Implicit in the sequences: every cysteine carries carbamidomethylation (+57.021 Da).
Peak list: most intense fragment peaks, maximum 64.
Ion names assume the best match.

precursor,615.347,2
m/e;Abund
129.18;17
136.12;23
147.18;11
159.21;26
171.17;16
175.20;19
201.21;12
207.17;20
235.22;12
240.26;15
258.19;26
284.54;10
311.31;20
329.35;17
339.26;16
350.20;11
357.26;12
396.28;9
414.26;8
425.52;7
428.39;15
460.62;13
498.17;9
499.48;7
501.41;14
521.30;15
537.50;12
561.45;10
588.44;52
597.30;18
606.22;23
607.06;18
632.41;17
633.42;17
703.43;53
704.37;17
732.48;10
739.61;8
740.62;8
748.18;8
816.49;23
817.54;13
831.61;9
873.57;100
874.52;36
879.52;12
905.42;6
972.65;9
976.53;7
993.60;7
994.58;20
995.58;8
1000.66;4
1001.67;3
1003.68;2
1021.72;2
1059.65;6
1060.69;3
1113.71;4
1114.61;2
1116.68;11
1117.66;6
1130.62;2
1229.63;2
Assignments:
- y1, 175.20
- y4, 501.41
- y6, 703.43
- y7, 816.49
- y8, 873.57
- y9, 972.65
- y10, 1059.65
- y11, 1116.68
- b2, 171.17
- b3, 258.19
- b4, 357.26
- b5, 414.26
- y8-H2O^2+, 428.39
- b3-H2O, 240.26
- b4-H2O, 339.26
- b5-H2O, 396.28
- a4, 329.35
- a6, 499.48
- parent-H2O^2+, 606.22
- y6 M+1, 704.37
- y7 M+1, 817.54
- y8 M+1, 874.52
- y10 M+1, 1060.69
- y11 M+1, 1117.66
Potential peptides:
* LGSVGLSDVNIR - near certain, 99%
Modified residues: none
Elemental formula: C52H92N16O18
Precursor neutral mass: 1228.679 Da

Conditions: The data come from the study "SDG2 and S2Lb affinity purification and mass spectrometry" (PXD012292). The sample was obtained from Arabidopsis thaliana. Experimental condition: material: seedlings; time: 10 days old. Digestion protease: trypsin. Instrument used: Orbitrap Fusion. MS2 resolution: low (0.5 m/z tolerance).